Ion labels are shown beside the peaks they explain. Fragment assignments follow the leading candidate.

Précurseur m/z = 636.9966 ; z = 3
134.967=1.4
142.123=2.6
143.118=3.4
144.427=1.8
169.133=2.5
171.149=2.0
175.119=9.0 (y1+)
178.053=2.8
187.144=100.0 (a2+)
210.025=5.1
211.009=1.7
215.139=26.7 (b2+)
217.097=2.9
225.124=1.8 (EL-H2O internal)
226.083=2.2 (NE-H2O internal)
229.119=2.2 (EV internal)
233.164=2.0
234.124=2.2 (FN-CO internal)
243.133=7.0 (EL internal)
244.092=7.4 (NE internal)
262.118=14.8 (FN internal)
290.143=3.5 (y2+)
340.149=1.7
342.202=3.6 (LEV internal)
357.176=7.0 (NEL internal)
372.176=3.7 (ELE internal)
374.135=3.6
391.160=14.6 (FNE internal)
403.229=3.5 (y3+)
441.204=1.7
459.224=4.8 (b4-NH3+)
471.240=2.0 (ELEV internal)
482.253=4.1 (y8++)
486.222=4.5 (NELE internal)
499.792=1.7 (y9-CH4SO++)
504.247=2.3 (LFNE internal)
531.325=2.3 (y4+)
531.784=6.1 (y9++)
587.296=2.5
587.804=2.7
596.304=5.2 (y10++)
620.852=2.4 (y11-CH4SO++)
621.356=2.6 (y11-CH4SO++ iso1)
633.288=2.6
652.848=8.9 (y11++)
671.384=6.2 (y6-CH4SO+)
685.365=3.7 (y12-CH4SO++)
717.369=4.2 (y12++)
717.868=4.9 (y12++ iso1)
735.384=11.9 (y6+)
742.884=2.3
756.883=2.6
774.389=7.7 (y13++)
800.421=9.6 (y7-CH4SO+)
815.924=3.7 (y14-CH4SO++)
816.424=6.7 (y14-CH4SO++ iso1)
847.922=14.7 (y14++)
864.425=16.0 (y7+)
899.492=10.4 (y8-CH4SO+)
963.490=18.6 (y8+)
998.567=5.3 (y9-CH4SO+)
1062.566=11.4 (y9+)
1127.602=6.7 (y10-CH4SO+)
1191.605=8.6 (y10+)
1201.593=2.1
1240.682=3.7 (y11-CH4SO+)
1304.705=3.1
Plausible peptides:
1. TLFNELEVVEGM[+15.9949]KIDR - confident, 99%
Chemical formula: C83H137N21O28S; Calculated mass: 1907.9663 Da; Error: +0.9 ppm

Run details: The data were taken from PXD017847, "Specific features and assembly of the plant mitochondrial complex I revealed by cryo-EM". The specimen is from Brassica oleracea var. botrytis. Mass spectrometer: Q Exactive.